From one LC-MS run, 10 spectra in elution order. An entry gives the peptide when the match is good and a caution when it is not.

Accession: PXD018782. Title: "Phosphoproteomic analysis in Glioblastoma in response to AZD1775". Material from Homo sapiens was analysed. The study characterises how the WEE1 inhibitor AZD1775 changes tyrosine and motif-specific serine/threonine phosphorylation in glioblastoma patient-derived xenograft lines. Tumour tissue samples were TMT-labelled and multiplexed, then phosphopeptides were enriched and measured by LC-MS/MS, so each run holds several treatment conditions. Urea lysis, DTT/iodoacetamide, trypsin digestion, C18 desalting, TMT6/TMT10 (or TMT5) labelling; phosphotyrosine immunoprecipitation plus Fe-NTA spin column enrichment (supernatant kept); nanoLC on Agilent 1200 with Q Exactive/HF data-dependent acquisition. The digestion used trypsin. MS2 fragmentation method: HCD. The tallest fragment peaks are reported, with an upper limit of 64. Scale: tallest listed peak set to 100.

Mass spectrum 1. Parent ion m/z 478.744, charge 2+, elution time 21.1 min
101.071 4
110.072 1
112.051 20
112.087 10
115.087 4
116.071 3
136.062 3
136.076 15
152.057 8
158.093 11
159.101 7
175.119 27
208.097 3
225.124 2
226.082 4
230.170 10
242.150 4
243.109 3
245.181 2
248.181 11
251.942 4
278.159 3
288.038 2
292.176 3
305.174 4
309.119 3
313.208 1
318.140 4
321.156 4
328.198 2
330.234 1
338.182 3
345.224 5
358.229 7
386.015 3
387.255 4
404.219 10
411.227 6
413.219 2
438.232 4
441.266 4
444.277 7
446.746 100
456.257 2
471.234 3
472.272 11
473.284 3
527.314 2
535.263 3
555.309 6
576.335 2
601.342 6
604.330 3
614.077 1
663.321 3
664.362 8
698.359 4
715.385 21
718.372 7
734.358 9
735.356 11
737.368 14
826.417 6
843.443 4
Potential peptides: unidentified
Precursor neutral mass: 955.473 Da

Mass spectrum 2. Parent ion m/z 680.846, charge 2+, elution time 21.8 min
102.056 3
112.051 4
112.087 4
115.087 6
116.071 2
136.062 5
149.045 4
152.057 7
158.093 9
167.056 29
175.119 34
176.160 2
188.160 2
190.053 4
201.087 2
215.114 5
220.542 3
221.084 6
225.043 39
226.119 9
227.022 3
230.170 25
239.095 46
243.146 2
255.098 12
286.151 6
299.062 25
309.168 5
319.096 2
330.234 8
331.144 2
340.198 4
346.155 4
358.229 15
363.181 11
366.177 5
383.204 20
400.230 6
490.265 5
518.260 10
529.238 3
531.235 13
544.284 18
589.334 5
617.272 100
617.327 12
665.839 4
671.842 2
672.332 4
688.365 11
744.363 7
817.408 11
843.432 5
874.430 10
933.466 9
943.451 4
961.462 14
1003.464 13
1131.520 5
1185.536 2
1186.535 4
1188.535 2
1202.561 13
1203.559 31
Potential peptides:
1. [+229.1629]-QC[+57.0215]VAEGSPQR: 99%
Matched intensity: 39%
Precursor neutral mass: 1359.677 Da
Order not fixed by the main ion series: P8-Q9
Identified fragments: 102.056 is immonium E, 112.087 is immonium R-NH3, 158.093 is y1-NH3, 175.119 is y1, 230.170 is tag ion, 286.151 is y2-NH3, 330.234 is a1, 331.144 is C[+57.0215]VA internal, 358.229 is b1, 383.204 is y3-NH3, 400.230 is y3, 490.265 is a2, 518.260 is b2, 544.284 is y5, 589.334 is a3, 617.327 is b3, 671.842 is precursor-H2O^2+, 672.332 is precursor-NH3^2+, 688.365 is b4, 744.363 is y7, 817.408 is b5, 843.432 is y8, 874.430 is b6, 933.466 is a7, 943.451 is b7-H2O, 961.462 is b7, 1003.464 is y9

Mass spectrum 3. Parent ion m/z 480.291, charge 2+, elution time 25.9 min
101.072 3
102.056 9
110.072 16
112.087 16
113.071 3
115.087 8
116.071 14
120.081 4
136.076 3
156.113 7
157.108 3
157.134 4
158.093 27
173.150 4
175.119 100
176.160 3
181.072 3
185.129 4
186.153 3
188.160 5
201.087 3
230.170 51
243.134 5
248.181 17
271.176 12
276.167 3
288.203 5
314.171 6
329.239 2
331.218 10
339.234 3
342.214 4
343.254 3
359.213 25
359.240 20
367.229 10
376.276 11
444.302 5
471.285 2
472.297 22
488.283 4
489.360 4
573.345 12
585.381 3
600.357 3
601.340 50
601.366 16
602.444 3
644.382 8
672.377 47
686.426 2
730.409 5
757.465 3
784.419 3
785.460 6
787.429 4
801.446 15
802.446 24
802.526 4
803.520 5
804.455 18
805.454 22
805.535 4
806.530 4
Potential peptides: unidentified
Precursor neutral mass: 958.567 Da

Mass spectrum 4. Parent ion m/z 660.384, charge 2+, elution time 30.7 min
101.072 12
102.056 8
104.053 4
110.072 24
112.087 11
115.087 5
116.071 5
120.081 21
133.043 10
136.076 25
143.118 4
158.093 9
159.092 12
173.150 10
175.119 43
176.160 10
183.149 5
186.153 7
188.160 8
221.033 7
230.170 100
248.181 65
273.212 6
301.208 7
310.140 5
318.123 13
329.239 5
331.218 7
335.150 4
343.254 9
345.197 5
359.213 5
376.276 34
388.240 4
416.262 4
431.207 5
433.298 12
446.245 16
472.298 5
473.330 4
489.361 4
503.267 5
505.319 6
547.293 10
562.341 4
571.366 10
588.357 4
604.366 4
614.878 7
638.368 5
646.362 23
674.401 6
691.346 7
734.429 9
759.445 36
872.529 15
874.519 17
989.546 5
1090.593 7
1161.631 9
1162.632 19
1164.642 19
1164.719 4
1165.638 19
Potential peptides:
1. [+229.1629]-TDTVLILC[+57.0215]R: 99%
Matched intensity: 41%
Precursor neutral mass: 1318.753 Da
Order not fixed by the main ion series: none
Identified fragments: 112.087 is immonium R-NH3, 133.043 is immonium C(cam), 158.093 is y1-NH3, 175.119 is y1, 230.170 is tag ion, 318.123 is y2-NH3, 331.218 is b1, 335.150 is y2, 431.207 is y3-NH3, 446.245 is b2, 547.293 is b3, 646.362 is b4, 674.401 is y5, 759.445 is b5, 872.529 is b6, 874.519 is y7, 989.546 is y8

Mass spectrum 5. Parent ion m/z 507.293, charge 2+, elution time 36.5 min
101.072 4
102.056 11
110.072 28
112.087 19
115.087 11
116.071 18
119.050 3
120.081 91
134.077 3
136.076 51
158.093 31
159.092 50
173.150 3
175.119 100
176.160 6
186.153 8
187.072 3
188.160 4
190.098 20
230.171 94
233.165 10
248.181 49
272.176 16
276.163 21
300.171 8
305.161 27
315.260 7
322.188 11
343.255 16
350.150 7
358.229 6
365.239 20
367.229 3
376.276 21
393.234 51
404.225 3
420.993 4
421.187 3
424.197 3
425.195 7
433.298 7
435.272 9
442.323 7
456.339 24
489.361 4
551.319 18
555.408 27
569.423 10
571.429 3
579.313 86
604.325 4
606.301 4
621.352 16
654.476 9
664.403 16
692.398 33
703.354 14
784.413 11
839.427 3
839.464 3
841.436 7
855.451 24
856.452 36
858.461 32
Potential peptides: no confident match
Precursor neutral mass: 1012.571 Da

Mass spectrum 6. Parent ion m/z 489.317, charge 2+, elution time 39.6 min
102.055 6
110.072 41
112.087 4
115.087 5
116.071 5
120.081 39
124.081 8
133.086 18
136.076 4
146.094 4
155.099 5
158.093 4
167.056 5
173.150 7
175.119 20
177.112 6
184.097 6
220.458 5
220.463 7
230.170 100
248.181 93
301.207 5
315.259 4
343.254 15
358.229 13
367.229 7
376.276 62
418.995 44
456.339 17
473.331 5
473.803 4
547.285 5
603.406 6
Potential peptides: no reliable match
Precursor neutral mass: 976.619 Da

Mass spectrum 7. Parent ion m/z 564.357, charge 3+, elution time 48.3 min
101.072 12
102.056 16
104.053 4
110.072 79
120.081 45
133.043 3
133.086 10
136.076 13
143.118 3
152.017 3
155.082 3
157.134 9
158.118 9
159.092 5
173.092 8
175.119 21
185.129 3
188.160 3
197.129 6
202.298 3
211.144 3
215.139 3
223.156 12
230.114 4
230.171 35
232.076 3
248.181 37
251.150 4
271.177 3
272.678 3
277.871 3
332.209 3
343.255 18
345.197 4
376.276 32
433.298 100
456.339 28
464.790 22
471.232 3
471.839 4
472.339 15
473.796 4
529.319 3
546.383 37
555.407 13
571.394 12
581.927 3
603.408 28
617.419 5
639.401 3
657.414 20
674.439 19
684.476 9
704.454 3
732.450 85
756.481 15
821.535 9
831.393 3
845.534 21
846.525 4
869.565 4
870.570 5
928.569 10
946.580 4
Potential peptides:
1. [+229.1629]-ILFEITAGALGK[+229.1629]: 99%
Matched intensity: 59%
Precursor neutral mass: 1690.049 Da
Order not fixed by the main ion series: none
Identified fragments: 102.056 is immonium E, 120.081 is immonium F, 155.082 is TA-H2O internal, 157.134 is AL-CO internal, 173.092 is TA internal, 185.129 is AL internal, 197.129 is IT-H2O internal, 215.139 is IT internal, 230.114 is TAG internal, 230.171 is tag ion, 343.255 is b1, 376.276 is y1, 433.298 is y2, 456.339 is b2, 546.383 is y3, 603.408 is b3, 617.419 is y4, 657.414 is y5-NH3, 674.439 is y5, 704.454 is a4, 732.450 is b4, 845.534 is b5, 846.525 is y7, 928.569 is b6-H2O, 946.580 is b6
Apparently also in the isolation window: [+229.1629]-ILGGSVLHLVLALR, charge 3, m/z 564.04; its peaks: 175.119 is y1, 571.394 is y5, 684.476 is y6, 756.481 is b6, 821.535 is y7, 869.565 is b7

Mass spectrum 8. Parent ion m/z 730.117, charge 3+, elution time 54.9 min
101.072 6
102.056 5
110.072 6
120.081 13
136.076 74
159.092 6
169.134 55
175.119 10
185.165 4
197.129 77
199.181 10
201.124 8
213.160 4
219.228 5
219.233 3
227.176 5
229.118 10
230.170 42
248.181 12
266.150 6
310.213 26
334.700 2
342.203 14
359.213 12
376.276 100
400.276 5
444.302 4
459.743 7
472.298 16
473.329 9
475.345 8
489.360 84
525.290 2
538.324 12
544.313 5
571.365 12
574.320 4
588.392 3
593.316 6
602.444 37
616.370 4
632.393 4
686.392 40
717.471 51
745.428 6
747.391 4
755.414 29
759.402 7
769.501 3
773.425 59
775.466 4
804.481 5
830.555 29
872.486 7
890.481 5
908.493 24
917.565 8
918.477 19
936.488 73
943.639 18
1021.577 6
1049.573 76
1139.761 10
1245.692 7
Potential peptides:
1. [+229.1629]-EIVDSYLPVILDIIK[+229.1629]: 99%
Matched intensity: 86%
Precursor neutral mass: 2187.329 Da
Order not fixed by the main ion series: P8-V9
Identified fragments: 102.056 is immonium E, 136.076 is immonium Y, 169.134 is PV-CO internal, 185.165 is IV-CO internal, 197.129 is PV internal, 199.181 is IL-CO internal, 201.124 is LD-CO internal, 213.160 is IV internal, 227.176 is IL internal, 229.118 is LD internal, 230.170 is tag ion, 310.213 is LPV internal, 342.203 is ILD internal, 359.213 is b1, 376.276 is y1, 444.302 is a2, 472.298 is b2, 489.360 is y2, 538.324 is PVILD internal, 571.365 is b3, 602.444 is y3, 686.392 is b4, 717.471 is y4, 745.428 is a5, 755.414 is b5-H2O, 773.425 is b5, 830.555 is y5, 908.493 is a6, 918.477 is b6-H2O, 936.488 is b6, 943.639 is y6, 1021.577 is a7, 1049.573 is b7, 1139.761 is y8, 1245.692 is b9

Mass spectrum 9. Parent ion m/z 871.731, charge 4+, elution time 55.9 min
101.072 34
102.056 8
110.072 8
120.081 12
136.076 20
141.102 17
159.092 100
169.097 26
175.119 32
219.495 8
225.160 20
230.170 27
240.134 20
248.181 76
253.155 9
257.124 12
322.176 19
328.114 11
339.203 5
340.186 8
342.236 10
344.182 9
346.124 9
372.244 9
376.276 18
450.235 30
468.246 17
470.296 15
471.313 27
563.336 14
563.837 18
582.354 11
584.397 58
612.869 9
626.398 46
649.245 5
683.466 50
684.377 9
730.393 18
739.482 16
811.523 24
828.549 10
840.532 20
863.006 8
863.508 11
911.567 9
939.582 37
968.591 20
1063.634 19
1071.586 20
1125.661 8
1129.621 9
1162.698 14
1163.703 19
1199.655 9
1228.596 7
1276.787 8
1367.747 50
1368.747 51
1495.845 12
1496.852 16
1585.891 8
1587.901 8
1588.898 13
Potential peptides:
1. [+229.1629]-AAVLVQQWVSYADTELIPAAC[+57.0215]GATLPALGLR: 99%
Matched intensity: 60%
Precursor neutral mass: 3482.895 Da
Order not fixed by the main ion series: A1-A2, V9-I17, P18-A19, A20-C21, P26-L30
Identified fragments: 101.072 is immonium Q, 102.056 is immonium E, 136.076 is immonium Y, 141.102 is PA-CO internal, 159.092 is immonium W, 169.097 is PA internal, 175.119 is y1, 230.170 is tag ion, 240.134 is PAA internal, 257.124 is QQ internal, 328.114 is DTE-H2O internal, 339.203 is PALG internal, 344.182 is TEL internal, 346.124 is DTE internal, 372.244 is b2, 471.313 is b3, 584.397 is b4, 626.398 is y6, 683.466 is b5, 684.377 is y14^2+, 739.482 is y7, 811.523 is b6, 840.532 is y8, 911.567 is y9, 939.582 is b7, 968.591 is y10, 1125.661 is b8, 1199.655 is y12, 1367.747 is y14, 1368.747 is y14 iso1

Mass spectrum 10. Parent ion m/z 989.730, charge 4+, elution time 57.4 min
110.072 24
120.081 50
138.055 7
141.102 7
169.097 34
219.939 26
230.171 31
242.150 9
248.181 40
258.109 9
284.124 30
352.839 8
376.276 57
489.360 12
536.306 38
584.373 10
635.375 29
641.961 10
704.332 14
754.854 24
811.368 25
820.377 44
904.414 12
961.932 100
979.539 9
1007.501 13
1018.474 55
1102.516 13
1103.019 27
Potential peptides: not identified
Precursor neutral mass: 3954.891 Da